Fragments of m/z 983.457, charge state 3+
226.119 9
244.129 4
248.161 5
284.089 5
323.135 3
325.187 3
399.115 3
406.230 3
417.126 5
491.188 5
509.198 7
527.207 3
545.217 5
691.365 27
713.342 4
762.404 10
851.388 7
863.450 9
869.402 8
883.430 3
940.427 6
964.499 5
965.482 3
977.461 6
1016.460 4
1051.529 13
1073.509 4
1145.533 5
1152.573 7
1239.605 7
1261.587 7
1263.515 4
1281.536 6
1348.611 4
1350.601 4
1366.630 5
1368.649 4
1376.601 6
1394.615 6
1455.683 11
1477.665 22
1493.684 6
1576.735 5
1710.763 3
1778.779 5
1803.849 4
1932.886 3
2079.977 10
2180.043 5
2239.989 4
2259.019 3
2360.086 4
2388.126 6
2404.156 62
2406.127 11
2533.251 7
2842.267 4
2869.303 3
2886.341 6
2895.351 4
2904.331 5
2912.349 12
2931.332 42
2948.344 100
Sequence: unidentified

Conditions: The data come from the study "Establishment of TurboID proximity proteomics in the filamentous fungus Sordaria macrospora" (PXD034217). Sample species: Sordaria macrospora. Sample conditions: material: mycelium; medium: Sordaria Westergaard's medium with 50 nM biotin and 40 mg/L arginine; time: 4 days growth; treatment: biotin boost 10 µM, 30 min; extract: biotin affinity purification (Strep-Tactin). The peptides result from digestion with trypsin. The mass spectrometer used for acquisition was Q Exactive HF. Charge deconvolution was applied to those fragments whose charge was readable.